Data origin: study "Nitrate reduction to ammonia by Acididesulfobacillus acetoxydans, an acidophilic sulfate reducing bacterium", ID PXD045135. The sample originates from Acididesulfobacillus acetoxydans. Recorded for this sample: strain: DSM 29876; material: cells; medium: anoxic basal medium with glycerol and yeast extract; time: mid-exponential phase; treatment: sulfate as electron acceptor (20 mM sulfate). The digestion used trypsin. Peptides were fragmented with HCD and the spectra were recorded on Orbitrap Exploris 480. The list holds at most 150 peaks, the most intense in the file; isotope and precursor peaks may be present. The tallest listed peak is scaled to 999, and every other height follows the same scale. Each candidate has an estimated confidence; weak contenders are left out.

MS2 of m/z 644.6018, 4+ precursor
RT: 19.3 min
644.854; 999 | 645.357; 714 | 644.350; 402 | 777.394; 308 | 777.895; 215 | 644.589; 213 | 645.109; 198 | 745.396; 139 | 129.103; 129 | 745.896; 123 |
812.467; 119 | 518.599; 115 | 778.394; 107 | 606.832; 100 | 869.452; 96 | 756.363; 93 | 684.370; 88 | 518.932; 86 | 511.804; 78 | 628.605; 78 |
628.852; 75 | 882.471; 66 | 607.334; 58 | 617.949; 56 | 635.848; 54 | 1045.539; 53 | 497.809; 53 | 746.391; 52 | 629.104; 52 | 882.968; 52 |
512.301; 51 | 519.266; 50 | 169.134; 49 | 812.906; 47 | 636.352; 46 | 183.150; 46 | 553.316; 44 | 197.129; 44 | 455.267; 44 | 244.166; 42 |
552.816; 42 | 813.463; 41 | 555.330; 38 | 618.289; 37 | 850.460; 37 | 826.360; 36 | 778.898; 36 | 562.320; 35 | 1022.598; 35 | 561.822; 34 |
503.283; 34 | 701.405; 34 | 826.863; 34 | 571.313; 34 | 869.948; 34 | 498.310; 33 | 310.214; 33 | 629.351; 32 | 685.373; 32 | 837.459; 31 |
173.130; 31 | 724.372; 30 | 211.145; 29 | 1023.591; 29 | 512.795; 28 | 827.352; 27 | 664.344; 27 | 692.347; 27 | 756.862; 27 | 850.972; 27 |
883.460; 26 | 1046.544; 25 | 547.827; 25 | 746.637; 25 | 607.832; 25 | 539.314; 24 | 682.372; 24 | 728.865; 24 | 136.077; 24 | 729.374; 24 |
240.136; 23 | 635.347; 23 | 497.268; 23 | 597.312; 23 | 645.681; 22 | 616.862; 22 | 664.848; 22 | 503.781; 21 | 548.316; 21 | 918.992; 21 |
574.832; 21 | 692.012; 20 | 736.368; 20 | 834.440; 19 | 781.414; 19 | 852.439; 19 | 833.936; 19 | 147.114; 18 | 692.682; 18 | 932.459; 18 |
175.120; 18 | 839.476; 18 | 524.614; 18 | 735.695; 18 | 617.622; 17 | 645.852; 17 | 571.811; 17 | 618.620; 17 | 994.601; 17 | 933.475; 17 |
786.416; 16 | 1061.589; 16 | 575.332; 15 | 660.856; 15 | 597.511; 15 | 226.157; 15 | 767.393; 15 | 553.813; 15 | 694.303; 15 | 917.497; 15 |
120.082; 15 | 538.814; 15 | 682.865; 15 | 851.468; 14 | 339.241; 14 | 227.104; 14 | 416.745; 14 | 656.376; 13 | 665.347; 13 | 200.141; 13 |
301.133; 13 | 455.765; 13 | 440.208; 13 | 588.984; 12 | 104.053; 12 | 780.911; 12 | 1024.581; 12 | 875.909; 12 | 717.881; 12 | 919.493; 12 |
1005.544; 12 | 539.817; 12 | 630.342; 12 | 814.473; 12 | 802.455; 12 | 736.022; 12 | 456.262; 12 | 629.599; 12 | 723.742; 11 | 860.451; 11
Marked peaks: y1 at 175.120 | y7++ at 416.745 | y10++ at 571.313 | y11++ at 606.832 | y12++ at 664.344 | y13++ at 728.865 | y14++ at 777.394 | y14+++ at 518.599 | y15++ at 833.936 | y16++ at 882.471 | b5 at 555.330 | b6 at 684.370 | b7 at 812.467 | b8++ at 455.267 | b9 at 1022.598 | b9++ at 511.804 | b12++ at 682.372 | b13++ at 717.881 | y10-CH4SO++ at 539.314 | y11-CH4SO++ at 574.832 | y14-CH4SO++ at 745.396 | y16-CH4SO++ at 850.460 | b9-NH3++ at 503.283 | a6 at 656.376 | int KPL at 339.241 | int DRLA at 456.262 | int PDRLA at 553.316 | M immonium at 104.053 | b8++ iso1 at 455.765 | b9-NH3++ iso1 at 503.781 | b9++ iso1 at 512.301 | y14+++ iso1 at 518.932 | y14+++ iso2 at 519.266 | y10-CH4SO++ iso1 at 539.817 | y10++ iso1 at 571.811 | y11-CH4SO++ iso1 at 575.332 | y11++ iso1 at 607.334 | y11++ iso2 at 607.832 | y12++ iso1 at 664.848 | y12++ iso2 at 665.347 | b6 iso1 at 685.373 | y14-CH4SO++ iso1 at 745.896 | y14++ iso1 at 777.895 | y14++ iso2 at 778.394 | y14++ iso3 at 778.898 | y15++ iso1 at 834.440 | y16++ iso1 at 882.968
Putative peptide: ARDLVEKPLPEDAPPDRLAIM(ox)GR, 99%
Formula: C111H187N33O35S
Monoisotopic mass: 2574.3588 Da
Precursor error: +7.5 ppm
Bond coverage: 11 of 22
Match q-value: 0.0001
Precursor neutral mass: 2574.378 Da
Residues whose order the peaks leave open: A1-V5, P14-D16, R17-G22